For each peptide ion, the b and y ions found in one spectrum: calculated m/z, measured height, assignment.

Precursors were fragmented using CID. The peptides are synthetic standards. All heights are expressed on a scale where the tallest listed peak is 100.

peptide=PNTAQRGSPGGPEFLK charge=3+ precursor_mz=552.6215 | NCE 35
212.103 = 11 "b2" / 260.197 = 2 "y2" / 313.151 = 4 "b3" / 317.184 = 1 "y5^2" / 334.677 = 1 "b6^2"
345.695 = 1 "y6^2" / 384.188 = 3 "b4" / 406.704 = 5 "b8^2" / 407.265 = 8 "y3" / 422.732 = 22 "y8^2"
455.230 = 2 "b9^2" / 466.248 = 2 "y9^2" / 512.246 = 2 "b5" / 536.308 = 2 "y4" / 572.809 = 4 "y11^2"
625.300 = 6 "b13^2" / 633.361 = 3 "y5" / 636.838 = 10 "y12^2" / 672.357 = 33 "y13^2" / 690.382 = 10 "y6"
698.834 = 7 "b14^2" / 722.881 = 100 "y14^2" / 725.369 = 2 "b7" / 747.404 = 9 "y7" / 755.376 = 4 "b15^2"
779.902 = 61 "y15^2" / 812.401 = 9 "b8" / 844.456 = 19 "y8" / 988.510 = 1 "y10"

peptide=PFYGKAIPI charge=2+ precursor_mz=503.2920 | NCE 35
229.155 = 80 "y2" / 245.128 = 24 "b2" / 342.239 = 2 "y3" / 381.231 = 2 "y7^2" / 389.218 = 1 "b7^2"
408.192 = 7 "b3" / 437.745 = 20 "b8^2" / 465.213 = 1 "b4" / 593.308 = 7 "b5" / 598.392 = 12 "y6"
664.345 = 5 "b6" / 761.456 = 54 "y7" / 777.429 = 100 "b7" / 908.524 = 7 "y8"

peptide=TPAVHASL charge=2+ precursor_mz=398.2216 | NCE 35
132.102 = 5 "y1" / 199.108 = 13 "b2" / 219.134 = 12 "y2" / 253.640 = 2 "b5^2" / 270.145 = 4 "b3"
289.158 = 5 "b6^2" / 290.171 = 5 "y3" / 299.171 = 4 "y6^2" / 332.674 = 45 "b7^2" / 347.698 = 100 "y7^2"
369.213 = 2 "b4" / 427.230 = 5 "y4" / 506.272 = 6 "b5" / 526.298 = 8 "y5" / 577.309 = 11 "b6"
597.336 = 36 "y6" / 664.341 = 10 "b7" / 694.388 = 9 "y7"

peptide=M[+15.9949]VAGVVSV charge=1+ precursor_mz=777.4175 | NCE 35
247.111 = 2 "b2" / 304.187 = 3 "y3" / 318.148 = 4 "b3" / 375.170 = 8 "b4" / 403.255 = 2 "y4"
460.277 = 3 "y5" / 474.238 = 51 "b5" / 531.314 = 13 "y6" / 573.307 = 100 "b6" / 660.339 = 36 "b7"

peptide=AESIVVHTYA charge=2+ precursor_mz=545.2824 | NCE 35
201.087 = 18 "b2" / 253.118 = 3 "y2" / 288.119 = 7 "b3" / 354.166 = 4 "y3" / 368.703 = 1 "b7^2"
401.203 = 9 "b4" / 419.227 = 2 "b8^2" / 445.243 = 8 "y8^2" / 491.225 = 67 "y4" / 500.271 = 23 "b5"
500.759 = 100 "b9^2" / 509.764 = 7 "y9^2" / 590.293 = 26 "y5" / 599.340 = 11 "b6" / 689.362 = 38 "y6"
736.399 = 8 "b7" / 802.446 = 14 "y7" / 837.446 = 10 "b8" / 889.478 = 45 "y8" / 1000.510 = 8 "b9"

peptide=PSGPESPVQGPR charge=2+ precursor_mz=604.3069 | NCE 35
185.092 = 4 "b2" / 242.114 = 8 "b3" / 272.172 = 3 "y2" / 329.193 = 23 "y3" / 339.166 = 1 "b4"
370.706 = 8 "y7^2" / 457.252 = 19 "y4" / 468.209 = 19 "b5" / 483.754 = 27 "y9^2" / 512.265 = 60 "y10^2"
555.241 = 19 "b6" / 556.320 = 29 "y5" / 652.294 = 1 "b7" / 653.373 = 100 "y6" / 740.405 = 71 "y7"
751.362 = 6 "b8" / 869.448 = 9 "y8" / 879.421 = 8 "b9" / 936.442 = 2 "b10" / 966.500 = 28 "y9"
1023.522 = 44 "y10" / 1033.495 = 1 "b11" / 1110.554 = 16 "y11"

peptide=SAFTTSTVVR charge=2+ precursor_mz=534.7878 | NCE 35
159.076 = 4 "b2" / 175.119 = 7 "y1" / 274.187 = 14 "y2" / 281.171 = 2 "y5^2" / 306.145 = 16 "b3"
373.256 = 12 "y3" / 407.193 = 21 "b4" / 455.753 = 100 "y8^2" / 474.303 = 21 "y4" / 491.272 = 5 "y9^2"
508.240 = 18 "b5" / 561.336 = 46 "y5" / 595.272 = 7 "b6" / 662.383 = 47 "y6" / 696.320 = 4 "b7"
763.431 = 61 "y7" / 795.388 = 5 "b8" / 894.457 = 9 "b9" / 910.499 = 33 "y8"